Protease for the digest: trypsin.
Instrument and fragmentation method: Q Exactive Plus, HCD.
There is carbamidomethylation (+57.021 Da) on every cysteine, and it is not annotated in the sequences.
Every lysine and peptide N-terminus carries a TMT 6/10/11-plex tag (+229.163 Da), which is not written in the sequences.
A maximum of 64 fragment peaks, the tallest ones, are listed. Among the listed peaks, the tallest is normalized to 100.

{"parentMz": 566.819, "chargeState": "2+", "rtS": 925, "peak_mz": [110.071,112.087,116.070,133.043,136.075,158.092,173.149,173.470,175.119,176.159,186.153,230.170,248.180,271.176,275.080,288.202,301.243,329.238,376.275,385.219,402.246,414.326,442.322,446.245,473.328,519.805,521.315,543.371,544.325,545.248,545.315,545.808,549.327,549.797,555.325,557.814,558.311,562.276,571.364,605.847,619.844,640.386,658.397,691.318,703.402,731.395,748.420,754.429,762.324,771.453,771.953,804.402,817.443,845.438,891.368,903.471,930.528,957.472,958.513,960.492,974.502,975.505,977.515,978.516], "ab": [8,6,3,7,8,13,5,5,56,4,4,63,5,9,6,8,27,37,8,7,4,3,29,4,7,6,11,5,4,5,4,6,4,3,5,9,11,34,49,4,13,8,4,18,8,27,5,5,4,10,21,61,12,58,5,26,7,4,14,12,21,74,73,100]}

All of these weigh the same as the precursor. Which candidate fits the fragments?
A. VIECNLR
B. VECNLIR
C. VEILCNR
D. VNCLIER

VIECNLR, option A.

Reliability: 99%
Fragment matches:
* 112.087 = Imm-R-NH3
* 133.043 = Imm-C(cam)
* 158.092 = y(1)-NH3
* 175.119 = y(1)
* 230.170 = cleaved tag
* 271.176 = y(2)-NH3
* 275.080 = int. CN
* 288.202 = y(2)
* 301.243 = a(1)
* 329.238 = b(1)
* 385.219 = y(3)-NH3
* 402.246 = y(3)
* 414.326 = a(2)
* 442.322 = b(2)
* 543.371 = a(3)
* 545.248 = y(4)-NH3
* 557.814 = precursor-H2O++
* 558.311 = precursor-NH3++
* 562.276 = y(4)
* 571.364 = b(3)
* 691.318 = y(5)
* 703.402 = a(4)
* 731.395 = b(4)
* 804.402 = y(6)
* 817.443 = a(5)
* 845.438 = b(5)
* 930.528 = a(6)
* 958.513 = b(6)